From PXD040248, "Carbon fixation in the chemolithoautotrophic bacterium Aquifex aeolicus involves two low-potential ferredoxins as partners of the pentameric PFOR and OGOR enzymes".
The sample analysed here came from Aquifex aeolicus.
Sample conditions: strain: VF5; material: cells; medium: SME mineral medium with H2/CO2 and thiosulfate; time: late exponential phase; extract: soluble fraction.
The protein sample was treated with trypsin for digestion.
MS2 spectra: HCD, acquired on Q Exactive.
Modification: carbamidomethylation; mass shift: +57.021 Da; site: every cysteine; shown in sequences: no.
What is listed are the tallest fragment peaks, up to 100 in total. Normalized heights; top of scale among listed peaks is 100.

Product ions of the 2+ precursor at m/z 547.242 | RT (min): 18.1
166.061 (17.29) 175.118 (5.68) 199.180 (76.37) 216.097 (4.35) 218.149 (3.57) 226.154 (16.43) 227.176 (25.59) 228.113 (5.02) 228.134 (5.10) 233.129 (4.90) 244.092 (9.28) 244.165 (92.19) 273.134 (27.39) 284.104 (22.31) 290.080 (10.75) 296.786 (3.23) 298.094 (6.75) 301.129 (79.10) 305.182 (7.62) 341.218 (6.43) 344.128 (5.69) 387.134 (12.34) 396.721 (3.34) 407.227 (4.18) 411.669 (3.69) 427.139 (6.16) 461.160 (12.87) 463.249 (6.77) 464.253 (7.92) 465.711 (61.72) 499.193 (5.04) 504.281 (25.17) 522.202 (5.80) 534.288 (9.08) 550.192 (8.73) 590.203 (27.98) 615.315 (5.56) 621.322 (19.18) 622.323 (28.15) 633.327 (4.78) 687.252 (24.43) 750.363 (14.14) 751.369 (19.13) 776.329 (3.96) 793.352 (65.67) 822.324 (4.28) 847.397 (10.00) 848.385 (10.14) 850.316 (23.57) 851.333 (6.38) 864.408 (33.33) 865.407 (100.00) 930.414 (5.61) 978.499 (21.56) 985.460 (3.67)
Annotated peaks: y2 at 244.165; y3 at 407.227; y4 at 504.281; y5 at 633.327; y6 at 793.352; y7 at 930.414; y7++ at 465.711; b2 at 301.129; b3 at 461.160; b4 at 590.203; b5 at 687.252; b5++ at 344.128; b6 at 850.316; y2-H2O at 226.154; y5-H2O at 615.315; y6-NH3 at 776.329; a2 at 273.134; a6 at 822.324; internal CE at 290.080; internal HC at 298.094; internal CEP at 387.134; internal HCE at 427.139; internal CEPY at 550.192
Best hit: YHCEPYPK [99%]
PTMs: only the fixed ones; Elemental formula: C50H68N12O14S; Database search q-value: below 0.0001; Protein match: Molybdopterin molybdenumtransferase (moeA1, O66448); Position in protein: 359-366; Organism: Aquifex aeolicus; Measured neutral mass: 1092.469 Da; Order taken from the database: P7-K8
Probably co-isolated: IINESAGTSAK, charge 2, m/z 545.79; its peaks: y2 at 218.149; b2 at 227.176; y3 at 305.182; b3 at 341.218; y5 at 463.249; y6 at 534.288; y7 at 621.322; y8 at 750.363; y9 at 864.408